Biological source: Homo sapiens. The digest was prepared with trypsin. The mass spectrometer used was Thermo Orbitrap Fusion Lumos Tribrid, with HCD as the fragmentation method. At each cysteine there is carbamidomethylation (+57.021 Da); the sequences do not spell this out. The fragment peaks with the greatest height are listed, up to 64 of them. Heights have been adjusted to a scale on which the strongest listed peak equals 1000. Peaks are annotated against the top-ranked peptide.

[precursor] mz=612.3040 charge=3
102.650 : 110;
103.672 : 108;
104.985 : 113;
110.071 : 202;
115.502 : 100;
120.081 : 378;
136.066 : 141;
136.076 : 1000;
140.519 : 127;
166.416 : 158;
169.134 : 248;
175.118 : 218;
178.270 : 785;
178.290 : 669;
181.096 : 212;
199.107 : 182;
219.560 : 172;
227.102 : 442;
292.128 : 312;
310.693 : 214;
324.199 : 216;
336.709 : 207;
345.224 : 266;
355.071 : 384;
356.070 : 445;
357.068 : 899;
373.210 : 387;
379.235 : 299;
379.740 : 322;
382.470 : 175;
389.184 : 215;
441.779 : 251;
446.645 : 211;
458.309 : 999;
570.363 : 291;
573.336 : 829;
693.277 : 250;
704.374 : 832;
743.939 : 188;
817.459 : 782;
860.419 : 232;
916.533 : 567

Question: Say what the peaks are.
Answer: 175.118 -> y1, 345.224 -> y3, 458.309 -> y4, 573.336 -> y5, 704.374 -> y6, 817.459 -> y7, 916.533 -> y8, 292.128 -> b2, 693.277 -> b6, 181.096 -> internal TP-H2O, 199.107 -> internal TP, 227.102 -> internal PE, 136.076 -> imm. Y

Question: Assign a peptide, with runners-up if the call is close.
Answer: YQGQDTPEVLMDIGLR [high]

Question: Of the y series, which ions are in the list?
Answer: y1, y3, y4, y5, y6, y7 and y8.